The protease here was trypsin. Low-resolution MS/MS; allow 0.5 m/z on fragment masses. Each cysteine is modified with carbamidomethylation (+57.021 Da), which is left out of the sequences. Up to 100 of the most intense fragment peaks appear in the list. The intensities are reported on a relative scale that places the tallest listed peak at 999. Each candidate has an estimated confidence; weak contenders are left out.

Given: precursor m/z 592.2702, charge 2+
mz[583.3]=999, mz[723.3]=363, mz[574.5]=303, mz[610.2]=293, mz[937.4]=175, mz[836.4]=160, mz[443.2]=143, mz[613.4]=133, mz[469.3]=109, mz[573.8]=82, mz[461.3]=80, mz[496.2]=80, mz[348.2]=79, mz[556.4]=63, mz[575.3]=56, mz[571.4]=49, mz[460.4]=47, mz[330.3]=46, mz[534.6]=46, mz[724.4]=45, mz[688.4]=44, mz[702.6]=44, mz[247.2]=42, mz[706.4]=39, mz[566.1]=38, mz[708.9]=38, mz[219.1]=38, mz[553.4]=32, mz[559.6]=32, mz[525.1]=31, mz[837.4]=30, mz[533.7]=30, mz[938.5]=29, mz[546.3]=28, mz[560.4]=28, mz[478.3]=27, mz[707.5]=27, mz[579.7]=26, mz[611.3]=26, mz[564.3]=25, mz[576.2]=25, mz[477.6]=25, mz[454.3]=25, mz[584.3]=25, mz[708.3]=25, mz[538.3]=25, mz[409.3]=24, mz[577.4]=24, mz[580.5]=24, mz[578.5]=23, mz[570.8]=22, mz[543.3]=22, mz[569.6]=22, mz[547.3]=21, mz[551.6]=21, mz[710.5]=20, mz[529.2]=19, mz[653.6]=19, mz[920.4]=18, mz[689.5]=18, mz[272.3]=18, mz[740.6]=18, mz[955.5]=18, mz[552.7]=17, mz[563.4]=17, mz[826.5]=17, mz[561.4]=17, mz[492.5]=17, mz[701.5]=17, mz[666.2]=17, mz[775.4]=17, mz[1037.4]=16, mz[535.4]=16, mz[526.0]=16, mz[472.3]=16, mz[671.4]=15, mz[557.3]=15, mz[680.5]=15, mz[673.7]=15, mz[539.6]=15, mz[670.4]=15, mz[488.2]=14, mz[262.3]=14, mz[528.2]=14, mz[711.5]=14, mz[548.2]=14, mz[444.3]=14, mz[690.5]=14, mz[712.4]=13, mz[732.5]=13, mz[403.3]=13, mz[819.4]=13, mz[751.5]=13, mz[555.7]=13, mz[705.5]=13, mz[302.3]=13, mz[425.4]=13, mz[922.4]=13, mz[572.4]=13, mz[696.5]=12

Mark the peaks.
409.3 y3 +M(ox)DK, 496.2 y4 +S, 610.2 y5 +N, 723.3 y6 +L, 836.4 y7 +L, 937.4 y8 +T, 469.3 y8^2, 247.2 b2 +DM, 348.2 b3 +T, 461.3 b4 +L, 574.5 b5 +L, 688.4 b6 +N, 478.3 y4-H2O, 706.4 y6-NH3, 330.3 b3-H2O, 443.2 b4-H2O, 556.4 b5-H2O, 219.1 a2, 546.3 a5, 583.3 precursor-H2O^2, 444.3 b4-H2O iso1, 557.3 b5-H2O iso1, 575.3 b5 iso1, 611.3 y5 iso1, 689.5 b6 iso1, 724.4 y6 iso1, 837.4 y7 iso1, 938.5 y8 iso1

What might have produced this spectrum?
DMTLLNSM(ox)DK
Probability correct: 99%

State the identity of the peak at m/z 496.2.
For m/z 496.2, the assignment is y4: the last 4 residues (SMDK), charge 1+.

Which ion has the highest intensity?
The peak at m/z 583.3 is the ion precursor-H2O^2, which here means the whole peptide after loss of water.